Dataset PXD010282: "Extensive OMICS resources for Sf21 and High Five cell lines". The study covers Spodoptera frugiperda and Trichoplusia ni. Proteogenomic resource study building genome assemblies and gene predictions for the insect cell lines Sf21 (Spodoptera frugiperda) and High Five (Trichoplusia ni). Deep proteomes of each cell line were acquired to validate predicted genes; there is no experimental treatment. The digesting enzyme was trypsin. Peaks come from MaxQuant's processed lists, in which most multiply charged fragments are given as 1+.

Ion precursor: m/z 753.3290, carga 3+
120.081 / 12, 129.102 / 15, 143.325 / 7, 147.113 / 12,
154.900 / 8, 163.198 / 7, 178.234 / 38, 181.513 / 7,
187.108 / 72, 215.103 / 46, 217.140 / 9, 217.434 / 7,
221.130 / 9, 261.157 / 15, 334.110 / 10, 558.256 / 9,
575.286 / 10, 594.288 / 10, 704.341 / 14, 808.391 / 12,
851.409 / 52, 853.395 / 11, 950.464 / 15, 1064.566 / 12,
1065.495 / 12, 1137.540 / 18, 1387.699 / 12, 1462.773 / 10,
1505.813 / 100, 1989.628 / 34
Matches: {"DVLGM[+15.9949]EQGEM[+15.9949]ADVFEQWNK": "fairly confident, 90%"}
Modified residues: oxidation on M5 and oxidation on M10; Molecular formula: C96H144N24O35S2; Calculated mass: 2256.9667 Da; Precursor mass error: -0.7 ppm; Explained intensity: 47%; Backbone bonds with an ion: 8 of 18; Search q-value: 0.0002; Source protein: phosphogluconate dehydrogenase (NADP(+)-dependent, decarboxylating) (L7QVN5); Location: 11-29; Taxon: Trichoplusia ni; Order taken from the database: D1-V2, L3-A11, Q16-W17
Fragment annotation: 120.081: imm F, 129.102: y1-H2O, 147.113: y1, 187.108: a2, 215.103: b2, 261.157: y2, 334.110: internal GM[+15.9949]E, 575.286: y4, 704.341: y5, 851.409: y6, 950.464: y7, 1065.495: y8